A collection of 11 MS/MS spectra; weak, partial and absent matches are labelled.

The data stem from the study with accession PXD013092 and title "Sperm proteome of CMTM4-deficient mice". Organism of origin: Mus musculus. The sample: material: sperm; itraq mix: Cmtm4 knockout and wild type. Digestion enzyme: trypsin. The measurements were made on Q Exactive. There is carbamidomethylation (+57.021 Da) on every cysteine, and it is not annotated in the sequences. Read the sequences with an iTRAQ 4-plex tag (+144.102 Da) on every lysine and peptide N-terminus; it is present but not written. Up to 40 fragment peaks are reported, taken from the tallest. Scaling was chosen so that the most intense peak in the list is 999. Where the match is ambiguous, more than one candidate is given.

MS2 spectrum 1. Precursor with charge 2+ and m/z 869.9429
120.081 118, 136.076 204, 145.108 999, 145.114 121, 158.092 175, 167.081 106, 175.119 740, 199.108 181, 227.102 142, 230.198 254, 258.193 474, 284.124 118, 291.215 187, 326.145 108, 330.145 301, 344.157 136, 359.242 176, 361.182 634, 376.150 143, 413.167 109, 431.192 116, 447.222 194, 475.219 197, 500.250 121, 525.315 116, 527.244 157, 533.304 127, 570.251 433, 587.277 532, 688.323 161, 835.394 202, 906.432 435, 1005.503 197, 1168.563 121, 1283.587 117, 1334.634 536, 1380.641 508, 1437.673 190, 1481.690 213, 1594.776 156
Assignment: ITPS(fo)YVAFTPEGER
Match confidence: good
Not ruled out: none found
Modified residues: formylation on S4; Order not fixed by the main ion series: P10-E11, G12-E13
Identified fragments: 145.108 = intact tag, 175.119 = y1, 361.182 = y3, 587.277 = y5, 1380.641 = y12, 258.193 = b1, 906.432 = y8, 570.251 = y5-NH3, 230.198 = a1, 1481.690 = y13, 136.076 = imm Y, 835.394 = y7, 475.219 = internal-PS(fo)YV, 1005.503 = y9, 199.108 = internal-TP, 359.242 = b2, 158.092 = y1-NH3, 688.323 = y6, 376.150 = internal-PS(fo)Y, 227.102 = internal-PE, 344.157 = y3-NH3, 1168.563 = y10, 120.081 = imm F, 284.124 = internal-PEG, 1283.587 = y11, 413.167 = internal-PEGE

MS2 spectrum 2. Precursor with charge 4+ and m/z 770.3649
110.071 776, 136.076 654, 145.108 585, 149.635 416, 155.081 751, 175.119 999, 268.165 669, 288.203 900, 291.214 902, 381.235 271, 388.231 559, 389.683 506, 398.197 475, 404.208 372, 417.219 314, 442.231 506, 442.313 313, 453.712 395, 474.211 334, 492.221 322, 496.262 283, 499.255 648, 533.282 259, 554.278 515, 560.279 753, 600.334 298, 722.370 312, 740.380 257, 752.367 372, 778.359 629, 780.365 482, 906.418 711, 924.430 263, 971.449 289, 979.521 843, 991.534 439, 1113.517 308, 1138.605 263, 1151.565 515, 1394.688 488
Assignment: HVN(-nh3)GQDQIVPGLYACGEAACASVHGANR
Match confidence: speculative
Not ruled out: HVNGQ(-nh3)DQIVPGLYACGEAACASVHGANR [speculative]
The peaks do not settle the modification site.
Identified fragments (top candidate): 175.119 = y1, 110.071 = imm H, 906.418 = b7, 268.165 = internal-PGL, 136.076 = imm Y, 778.359 = b6, 145.108 = intact tag, 554.278 = y5, 389.683 = b6(2+), 453.712 = b7(2+), 417.219 = y4, 722.370 = y7-H2O, 1113.517 = y11, 971.449 = y9, 381.235 = b2, 740.380 = y7

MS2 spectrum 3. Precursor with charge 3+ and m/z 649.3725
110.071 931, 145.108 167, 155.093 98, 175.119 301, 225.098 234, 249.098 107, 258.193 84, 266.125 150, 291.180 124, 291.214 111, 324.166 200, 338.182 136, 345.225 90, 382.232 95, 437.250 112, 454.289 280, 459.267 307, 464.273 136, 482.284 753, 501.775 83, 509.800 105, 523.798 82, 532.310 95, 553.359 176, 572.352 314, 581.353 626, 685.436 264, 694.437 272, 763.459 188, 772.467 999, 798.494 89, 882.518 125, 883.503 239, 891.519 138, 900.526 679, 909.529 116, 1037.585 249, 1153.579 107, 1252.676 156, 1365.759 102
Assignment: LSHVISQHQSLLGNIR
Match confidence: firm
Not ruled out: none found
Modified residues: only the fixed ones; Order not fixed by the main ion series: S6-Q7, G13-I15
Identified fragments: 772.467 = y7, 110.071 = imm H, 482.284 = b3, 900.526 = y8, 581.353 = b4, 572.352 = y5, 459.267 = y4, 175.119 = y1, 454.289 = a3, 694.437 = b5, 685.436 = y6, 1037.585 = y9, 883.503 = y8-NH3, 225.098 = internal-SH, 324.166 = internal-SHV, 763.459 = b6-H2O, 553.359 = a4, 145.108 = intact tag, 1252.676 = y11, 266.125 = internal-QH, 891.519 = b7-H2O, 464.273 = b3-H2O, 882.518 = y8-H2O, 291.180 = b4(2+), 909.529 = b7, 437.250 = internal-SHVI, 1365.759 = y12, 382.232 = b6-H2O(2+), 345.225 = b2, 258.193 = b1, 523.798 = b8(2+)

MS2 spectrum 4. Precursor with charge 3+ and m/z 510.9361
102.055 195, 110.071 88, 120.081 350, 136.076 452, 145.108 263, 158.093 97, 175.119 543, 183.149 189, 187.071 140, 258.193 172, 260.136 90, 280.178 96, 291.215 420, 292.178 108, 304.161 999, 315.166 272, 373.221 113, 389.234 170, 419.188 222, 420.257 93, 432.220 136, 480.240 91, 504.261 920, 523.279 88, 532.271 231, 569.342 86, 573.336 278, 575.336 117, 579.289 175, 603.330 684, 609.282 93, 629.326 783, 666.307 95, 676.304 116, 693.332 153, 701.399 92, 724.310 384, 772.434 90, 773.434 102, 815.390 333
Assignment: IMN(deam)VIGEPIDER
Match confidence: firm
Not ruled out: none found
Modified residues: deamidation on N3; Order not fixed by the main ion series: none
Identified fragments: 304.161 = y2, 504.261 = b3, 629.326 = y5, 603.330 = b4, 175.119 = y1, 815.390 = y7, 315.166 = y5(2+), 145.108 = intact tag, 532.271 = y4, 419.188 = y3, 102.055 = imm E, 258.193 = b1, 389.234 = b2, 187.071 = internal-GE, 575.336 = a4, 773.434 = b6, 158.093 = y1-NH3

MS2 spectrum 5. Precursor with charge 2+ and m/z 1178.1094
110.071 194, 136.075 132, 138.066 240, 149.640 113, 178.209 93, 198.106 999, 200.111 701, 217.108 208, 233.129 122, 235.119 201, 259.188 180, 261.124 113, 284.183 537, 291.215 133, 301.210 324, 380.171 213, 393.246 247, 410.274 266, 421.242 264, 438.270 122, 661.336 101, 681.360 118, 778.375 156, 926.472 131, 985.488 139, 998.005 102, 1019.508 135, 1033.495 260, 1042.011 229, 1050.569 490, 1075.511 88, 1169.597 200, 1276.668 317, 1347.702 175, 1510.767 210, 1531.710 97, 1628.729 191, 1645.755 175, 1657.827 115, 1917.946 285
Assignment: no reliable match

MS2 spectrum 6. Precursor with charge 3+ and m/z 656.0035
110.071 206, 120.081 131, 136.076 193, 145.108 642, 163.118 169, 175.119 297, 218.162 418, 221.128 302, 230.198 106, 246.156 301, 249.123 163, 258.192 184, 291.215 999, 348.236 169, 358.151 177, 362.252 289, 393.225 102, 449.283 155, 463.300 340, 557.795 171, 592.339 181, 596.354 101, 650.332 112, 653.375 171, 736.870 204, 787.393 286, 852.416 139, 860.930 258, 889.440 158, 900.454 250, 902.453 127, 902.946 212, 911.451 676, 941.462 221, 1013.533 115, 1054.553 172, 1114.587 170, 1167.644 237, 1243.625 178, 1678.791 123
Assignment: TFTTQETITNAETAK + a sodium ion in place of a proton (+21.982 Da) (site open)
Match confidence: good
Not ruled out: none found
Identified fragments: 291.215 = y1, 145.108 = intact tag, 218.162 = a1, 463.300 = y3, 221.128 = internal-FT-CO, 246.156 = b1, 362.252 = y2, 787.393 = y13(2+), 860.930 = y14(2+), 900.454 = y7, 736.870 = y12(2+), 1243.625 = y10, 557.795 = y9(2+), 1114.587 = y9, 249.123 = internal-FT, 852.416 = b6, 120.081 = imm F, 1013.533 = y8, 650.332 = parent-NH3(3+), 393.225 = b2

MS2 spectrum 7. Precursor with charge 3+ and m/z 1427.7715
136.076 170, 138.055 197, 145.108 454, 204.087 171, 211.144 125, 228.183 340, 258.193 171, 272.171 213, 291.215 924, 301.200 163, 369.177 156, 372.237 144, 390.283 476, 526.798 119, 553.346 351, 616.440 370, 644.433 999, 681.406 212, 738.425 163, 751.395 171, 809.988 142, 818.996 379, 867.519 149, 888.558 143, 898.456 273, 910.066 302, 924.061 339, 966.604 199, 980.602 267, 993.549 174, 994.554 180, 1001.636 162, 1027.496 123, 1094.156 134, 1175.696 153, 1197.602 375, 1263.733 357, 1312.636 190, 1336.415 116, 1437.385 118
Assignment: LNKPFLFDTKPLIVQYEVNFQN(deam)GIECGGAYVK as its M+2 isotope
Match confidence: good
Not ruled out: none found
Modified residues: deamidation on N22; Order not fixed by the main ion series: P4-F5, F7-D8, T9-K10, V14-Q15, E17-Q21, G23-I24, G28-A29
Identified fragments: 644.433 = b3, 291.215 = y1, 390.283 = y2, 145.108 = intact tag, 818.996 = b10(2+), 1197.602 = y10, 616.440 = a3, 1263.733 = b8, 553.346 = y3, 924.061 = b12(2+), 898.456 = y7, 980.602 = b13(2+), 681.406 = y5, 1312.636 = y11, 258.193 = b1, 136.076 = imm Y, 738.425 = y6, 1001.636 = b6, 1175.696 = b16(2+), 867.519 = b11(2+), 372.237 = b2, 888.558 = b5, 809.988 = b10-H2O(2+), 1094.156 = b15(2+), 211.144 = internal-PL, 1027.496 = y8

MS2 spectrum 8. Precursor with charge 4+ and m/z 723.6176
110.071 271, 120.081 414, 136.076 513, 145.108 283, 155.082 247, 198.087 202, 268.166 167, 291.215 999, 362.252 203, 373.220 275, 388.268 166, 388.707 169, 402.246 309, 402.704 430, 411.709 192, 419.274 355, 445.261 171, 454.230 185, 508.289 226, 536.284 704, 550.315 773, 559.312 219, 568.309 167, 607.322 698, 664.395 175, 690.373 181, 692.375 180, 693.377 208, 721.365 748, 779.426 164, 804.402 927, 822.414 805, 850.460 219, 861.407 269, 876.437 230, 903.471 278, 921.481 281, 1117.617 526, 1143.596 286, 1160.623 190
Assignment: DLYANTVLSGGTTMYPGIADR(cit)MQK
Match confidence: speculative
Not ruled out: DLYANTVLSGGTTMYPGLADR(cit)MQK [speculative]
Mass alone cannot separate the I and L versions.
Identified fragments (top candidate): 291.215 = y1, 804.402 = b6-H2O, 822.414 = b6, 550.315 = y3, 721.365 = b5, 536.284 = b3, 607.322 = b4, 136.076 = imm Y, 419.274 = y2, 402.246 = y2-NH3, 1143.596 = y9-NH3, 145.108 = intact tag, 921.481 = b7, 903.471 = b7-H2O, 373.220 = b2, 155.082 = internal-PG, 876.437 = y6-NH3, 508.289 = a3, 1160.623 = y9, 454.230 = internal-PGIAD, 690.373 = y4-NH3, 268.166 = internal-PGI

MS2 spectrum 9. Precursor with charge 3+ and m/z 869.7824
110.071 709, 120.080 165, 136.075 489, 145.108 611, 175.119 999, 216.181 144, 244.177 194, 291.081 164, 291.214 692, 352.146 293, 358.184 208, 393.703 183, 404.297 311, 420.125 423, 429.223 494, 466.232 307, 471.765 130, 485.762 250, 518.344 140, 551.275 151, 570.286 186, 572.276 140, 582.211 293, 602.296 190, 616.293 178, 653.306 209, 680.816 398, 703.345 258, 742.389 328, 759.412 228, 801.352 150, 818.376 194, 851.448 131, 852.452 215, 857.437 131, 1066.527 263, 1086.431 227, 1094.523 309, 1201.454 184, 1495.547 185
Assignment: TREGN(deam)DLYHEMIESGVINLK
Match confidence: good
Not ruled out: none found
Modified residues: deamidation on N5; Order not fixed by the main ion series: T1-N5, M11-I17
Identified fragments: 110.071 = imm H, 291.214 = y1, 145.108 = intact tag, 136.075 = imm Y, 680.816 = b10(2+), 404.297 = y2, 1094.523 = b8, 466.232 = b7(2+), 1066.527 = a8, 703.345 = b5, 818.376 = b6, 616.293 = b9(2+), 801.352 = b6-NH3, 518.344 = y3

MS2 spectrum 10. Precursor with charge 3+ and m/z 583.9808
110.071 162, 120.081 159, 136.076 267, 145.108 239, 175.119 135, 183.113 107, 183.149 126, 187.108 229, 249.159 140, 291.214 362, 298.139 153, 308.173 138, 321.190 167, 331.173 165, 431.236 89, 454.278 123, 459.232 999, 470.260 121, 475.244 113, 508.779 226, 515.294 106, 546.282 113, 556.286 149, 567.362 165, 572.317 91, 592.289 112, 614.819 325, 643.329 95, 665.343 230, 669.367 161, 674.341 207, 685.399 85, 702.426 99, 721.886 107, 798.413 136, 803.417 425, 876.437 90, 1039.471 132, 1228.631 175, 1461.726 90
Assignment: YITPDQLADLYK + a sodium ion in place of a proton (+21.982 Da) (site open)
Match confidence: good
Not ruled out: none found
Identified fragments: 291.214 = y1, 614.819 = y9(2+), 136.076 = imm Y, 145.108 = intact tag, 665.343 = y10(2+), 508.779 = y7(2+), 1228.631 = y9, 567.362 = y3, 308.173 = b1, 454.278 = y2, 721.886 = y11(2+)

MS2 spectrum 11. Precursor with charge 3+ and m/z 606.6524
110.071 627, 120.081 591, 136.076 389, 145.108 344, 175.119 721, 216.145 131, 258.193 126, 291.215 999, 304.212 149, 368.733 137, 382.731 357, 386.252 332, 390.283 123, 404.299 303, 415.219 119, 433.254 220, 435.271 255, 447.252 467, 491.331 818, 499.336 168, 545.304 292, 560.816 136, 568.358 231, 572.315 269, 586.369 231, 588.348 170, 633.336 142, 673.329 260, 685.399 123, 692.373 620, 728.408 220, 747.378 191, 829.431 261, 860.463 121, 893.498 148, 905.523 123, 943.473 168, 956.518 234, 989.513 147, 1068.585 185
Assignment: none found